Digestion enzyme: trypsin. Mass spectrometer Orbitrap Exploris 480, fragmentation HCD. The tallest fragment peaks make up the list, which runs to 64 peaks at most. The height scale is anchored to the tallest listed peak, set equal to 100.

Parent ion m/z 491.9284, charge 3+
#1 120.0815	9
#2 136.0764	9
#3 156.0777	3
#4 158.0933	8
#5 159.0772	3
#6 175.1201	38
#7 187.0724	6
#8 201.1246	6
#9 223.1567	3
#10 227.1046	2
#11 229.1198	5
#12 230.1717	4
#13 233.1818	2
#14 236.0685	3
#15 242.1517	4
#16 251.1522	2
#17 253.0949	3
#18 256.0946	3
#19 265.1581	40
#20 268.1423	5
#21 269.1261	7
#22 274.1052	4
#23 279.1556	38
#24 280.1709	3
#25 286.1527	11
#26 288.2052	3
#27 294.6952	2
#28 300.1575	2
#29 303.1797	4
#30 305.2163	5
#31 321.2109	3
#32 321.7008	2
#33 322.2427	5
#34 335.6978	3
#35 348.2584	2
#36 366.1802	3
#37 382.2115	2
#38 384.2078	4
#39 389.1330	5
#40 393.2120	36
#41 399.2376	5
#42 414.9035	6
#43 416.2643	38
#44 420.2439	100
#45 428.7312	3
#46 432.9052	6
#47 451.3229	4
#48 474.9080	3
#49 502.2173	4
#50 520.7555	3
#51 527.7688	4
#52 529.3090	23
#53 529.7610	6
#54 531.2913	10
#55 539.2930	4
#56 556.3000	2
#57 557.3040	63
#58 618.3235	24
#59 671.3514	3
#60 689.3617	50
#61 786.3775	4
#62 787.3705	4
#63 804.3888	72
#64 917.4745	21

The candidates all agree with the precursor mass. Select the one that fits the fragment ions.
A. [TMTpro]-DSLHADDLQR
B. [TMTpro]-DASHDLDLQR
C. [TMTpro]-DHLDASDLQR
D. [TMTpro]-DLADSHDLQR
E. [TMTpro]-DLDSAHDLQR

Pick C, [TMTpro]-DHLDASDLQR. Totals of matched b and y ions: 7 for A, 7 for B, 16 for C, 7 for D and 7 for E.

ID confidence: almost certain, 99%
Explained peaks: y1-NH3 (158.0933) | internal AS (159.0772) | y1 (175.1201) | internal DA (187.0724) | internal LD-CO (201.1246) | internal HL-CO (223.1567) | internal LD (229.1198) | internal LQ (242.1517) | internal HL (251.1522) | internal DAS-H2O (256.0946) | internal DAS (274.1052) | b2++ (279.1556) | y2-NH3 (286.1527) | internal LDA (300.1575) | y2 (303.1797) | whole tag (305.2163) | b3++ (335.6978) | internal HLD (366.1802) | b4-H2O++ (384.2078) | internal DASD (389.1330) | b4++ (393.2120) | y3-NH3 (399.2376) | y3 (416.2643) | b1 (420.2439) | b5++ (428.7312) | b7-H2O++ (520.7555) | y9++ (527.7688) | a2 (529.3090) | b7++ (529.7610) | y4 (531.2913) | b2-H2O (539.2930) | b2 (557.3040) | y5 (618.3235) | y6-H2O (671.3514) | y6 (689.3617) | y7-H2O (786.3775) | y7-NH3 (787.3705) | y7 (804.3888) | y8 (917.4745)